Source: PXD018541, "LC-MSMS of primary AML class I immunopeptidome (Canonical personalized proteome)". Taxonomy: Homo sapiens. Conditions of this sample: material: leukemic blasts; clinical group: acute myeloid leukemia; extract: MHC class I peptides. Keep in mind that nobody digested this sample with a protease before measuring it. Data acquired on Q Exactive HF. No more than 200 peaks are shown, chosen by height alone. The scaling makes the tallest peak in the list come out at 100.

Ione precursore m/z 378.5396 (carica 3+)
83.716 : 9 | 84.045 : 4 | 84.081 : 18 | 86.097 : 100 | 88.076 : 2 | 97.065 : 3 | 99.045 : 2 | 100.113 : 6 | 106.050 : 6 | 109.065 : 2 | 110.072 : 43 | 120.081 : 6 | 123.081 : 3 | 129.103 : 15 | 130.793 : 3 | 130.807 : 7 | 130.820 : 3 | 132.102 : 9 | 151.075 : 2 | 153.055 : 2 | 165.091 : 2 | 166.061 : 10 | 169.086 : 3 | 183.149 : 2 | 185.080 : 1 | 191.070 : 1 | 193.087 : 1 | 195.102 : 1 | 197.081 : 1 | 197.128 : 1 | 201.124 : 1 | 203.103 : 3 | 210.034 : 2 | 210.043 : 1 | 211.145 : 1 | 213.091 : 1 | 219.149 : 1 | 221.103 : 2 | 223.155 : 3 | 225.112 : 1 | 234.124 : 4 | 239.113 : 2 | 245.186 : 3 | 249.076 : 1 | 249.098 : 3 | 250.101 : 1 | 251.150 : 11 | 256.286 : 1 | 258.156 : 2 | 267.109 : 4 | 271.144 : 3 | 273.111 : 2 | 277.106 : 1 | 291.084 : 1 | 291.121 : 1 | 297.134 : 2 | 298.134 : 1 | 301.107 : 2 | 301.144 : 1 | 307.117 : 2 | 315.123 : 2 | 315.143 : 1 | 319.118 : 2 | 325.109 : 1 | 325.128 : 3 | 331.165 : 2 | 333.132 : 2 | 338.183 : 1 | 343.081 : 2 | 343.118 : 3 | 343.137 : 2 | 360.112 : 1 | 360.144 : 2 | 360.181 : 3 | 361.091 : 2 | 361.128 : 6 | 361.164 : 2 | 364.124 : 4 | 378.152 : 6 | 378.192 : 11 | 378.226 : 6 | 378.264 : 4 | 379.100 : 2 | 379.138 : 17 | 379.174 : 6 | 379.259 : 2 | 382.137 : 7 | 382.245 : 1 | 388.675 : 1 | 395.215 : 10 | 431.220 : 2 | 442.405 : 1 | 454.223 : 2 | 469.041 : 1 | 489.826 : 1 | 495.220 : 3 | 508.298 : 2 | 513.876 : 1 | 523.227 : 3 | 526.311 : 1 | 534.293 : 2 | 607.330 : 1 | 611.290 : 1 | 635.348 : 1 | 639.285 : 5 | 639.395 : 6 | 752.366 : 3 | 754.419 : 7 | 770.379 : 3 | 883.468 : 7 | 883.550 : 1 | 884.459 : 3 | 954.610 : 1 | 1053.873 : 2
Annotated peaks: 132.102 y1 +L, 245.186 y2 +L, 382.245 y3 +H, 639.395 y5 +TR, 754.419 y6 +D, 883.468 y7 +E, 251.150 b2 +IH, 495.220 b4 +ED, 752.366 b6 +TR, 223.155 a2, 239.113 internal-HE-CO, 249.098 internal-HE-H2O, 258.156 internal-TR, 267.109 internal-HE, 364.124 internal-HED-H2O, 382.137 internal-HED, 395.215 internal-TRH, 508.298 internal-TRHL, 84.045 imm. E-H2O, 86.097 imm. L/I, 110.072 imm. H, 250.101 internal-HE-H2O isotope
Candidate peptides:
* IHEDTRHLL (99%)
Modified residues: none
Elemental formula: C49H80N16O15
Bond coverage: 6 of 8
Protein match: Pogo transposable element with ZNF domain (POGZ, Q7Z3K3)
Location: 612-620
Organism: Homo sapiens
Residues the ladder does not order: I1-H2, T5-R6